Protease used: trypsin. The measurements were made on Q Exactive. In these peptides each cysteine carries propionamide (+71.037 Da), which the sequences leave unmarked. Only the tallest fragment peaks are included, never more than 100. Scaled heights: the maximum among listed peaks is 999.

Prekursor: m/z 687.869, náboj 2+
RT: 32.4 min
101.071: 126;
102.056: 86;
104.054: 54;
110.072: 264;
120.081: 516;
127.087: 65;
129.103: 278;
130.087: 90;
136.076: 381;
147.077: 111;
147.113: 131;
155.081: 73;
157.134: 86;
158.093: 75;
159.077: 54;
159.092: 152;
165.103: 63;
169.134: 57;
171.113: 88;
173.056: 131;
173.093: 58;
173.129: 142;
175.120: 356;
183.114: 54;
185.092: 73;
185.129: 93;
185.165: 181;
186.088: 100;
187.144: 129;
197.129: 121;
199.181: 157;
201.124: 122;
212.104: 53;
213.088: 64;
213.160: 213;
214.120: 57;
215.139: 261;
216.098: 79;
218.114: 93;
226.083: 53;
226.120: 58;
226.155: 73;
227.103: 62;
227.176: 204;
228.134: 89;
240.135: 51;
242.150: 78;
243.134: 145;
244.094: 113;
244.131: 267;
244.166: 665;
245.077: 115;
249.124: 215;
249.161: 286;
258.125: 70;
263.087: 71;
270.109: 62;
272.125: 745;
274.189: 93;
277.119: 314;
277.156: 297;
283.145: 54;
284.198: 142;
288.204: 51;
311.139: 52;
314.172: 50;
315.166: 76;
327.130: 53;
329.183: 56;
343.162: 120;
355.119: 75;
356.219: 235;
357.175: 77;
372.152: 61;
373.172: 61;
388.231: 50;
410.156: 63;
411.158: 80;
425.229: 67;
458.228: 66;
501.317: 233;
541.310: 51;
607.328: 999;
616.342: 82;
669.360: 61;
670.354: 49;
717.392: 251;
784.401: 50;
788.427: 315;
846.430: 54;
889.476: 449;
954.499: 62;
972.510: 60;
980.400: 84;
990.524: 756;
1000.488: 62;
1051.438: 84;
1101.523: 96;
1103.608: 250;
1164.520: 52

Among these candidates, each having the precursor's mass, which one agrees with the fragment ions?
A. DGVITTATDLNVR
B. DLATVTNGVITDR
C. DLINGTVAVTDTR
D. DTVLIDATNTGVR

Pick A, DGVITTATDLNVR. The counts of b and y ions that match are 12 for A, 1 for B, 1 for C and 3 for D.

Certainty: almost certain
Fragment ions:
* 158.093 = y1-NH3
* 173.056 = b2
* 175.120 = y1
* 244.131 = a3
* 272.125 = b3
* 274.189 = y2
* 343.162 = int. DLN
* 388.231 = y3
* 501.317 = y4
* 616.342 = y5
* 717.392 = y6
* 788.427 = y7
* 889.476 = y8
* 972.510 = y9-H2O
* 990.524 = y9
* 1103.608 = y10